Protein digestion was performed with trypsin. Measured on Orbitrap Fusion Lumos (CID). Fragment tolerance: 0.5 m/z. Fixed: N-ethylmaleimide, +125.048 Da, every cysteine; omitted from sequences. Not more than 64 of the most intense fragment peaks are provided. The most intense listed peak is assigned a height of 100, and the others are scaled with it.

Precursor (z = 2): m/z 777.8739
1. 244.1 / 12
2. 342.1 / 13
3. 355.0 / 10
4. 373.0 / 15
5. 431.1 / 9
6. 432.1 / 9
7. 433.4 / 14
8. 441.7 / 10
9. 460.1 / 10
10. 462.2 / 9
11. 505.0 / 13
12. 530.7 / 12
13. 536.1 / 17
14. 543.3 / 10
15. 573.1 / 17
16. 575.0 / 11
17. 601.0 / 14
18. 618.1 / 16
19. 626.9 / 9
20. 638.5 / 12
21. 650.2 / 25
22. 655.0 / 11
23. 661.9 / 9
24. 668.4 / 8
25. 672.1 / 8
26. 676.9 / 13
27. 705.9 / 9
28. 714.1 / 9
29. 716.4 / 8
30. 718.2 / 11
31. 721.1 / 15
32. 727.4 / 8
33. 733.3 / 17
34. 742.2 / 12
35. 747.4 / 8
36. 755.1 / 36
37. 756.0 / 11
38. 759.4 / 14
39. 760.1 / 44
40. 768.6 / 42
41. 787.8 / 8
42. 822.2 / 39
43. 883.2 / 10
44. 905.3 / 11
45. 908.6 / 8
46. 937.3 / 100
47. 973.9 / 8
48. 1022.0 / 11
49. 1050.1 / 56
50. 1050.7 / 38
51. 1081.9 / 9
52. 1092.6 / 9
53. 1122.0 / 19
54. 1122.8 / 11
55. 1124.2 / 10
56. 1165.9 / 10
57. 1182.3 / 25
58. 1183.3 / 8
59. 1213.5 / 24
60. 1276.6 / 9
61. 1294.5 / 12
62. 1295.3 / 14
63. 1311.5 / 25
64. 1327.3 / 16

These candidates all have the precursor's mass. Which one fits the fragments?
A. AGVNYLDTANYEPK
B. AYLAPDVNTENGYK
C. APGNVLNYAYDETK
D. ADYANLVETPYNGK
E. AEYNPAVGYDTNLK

Candidate A: AGVNYLDTANYEPK.

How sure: near certain
Peak identities: 244.1 -> y2, 342.1 -> b4, 355.0 -> y3-H2O, 373.0 -> y3, 505.0 -> b5, 536.1 -> y4, 601.0 -> b6-NH3, 618.1 -> b6, 650.2 -> y5, 716.4 -> b7-NH3, 721.1 -> y6, 733.3 -> b7 or y13-H2O²⁺, 742.2 -> y13²⁺, 768.6 -> p-H2O²⁺, 822.2 -> y7, 905.3 -> b9, 937.3 -> y8, 1050.1 -> y9, 1182.3 -> b11, 1183.3 -> b11 13C, 1213.5 -> y10, 1294.5 -> b12-NH3, 1311.5 -> b12, 1327.3 -> y11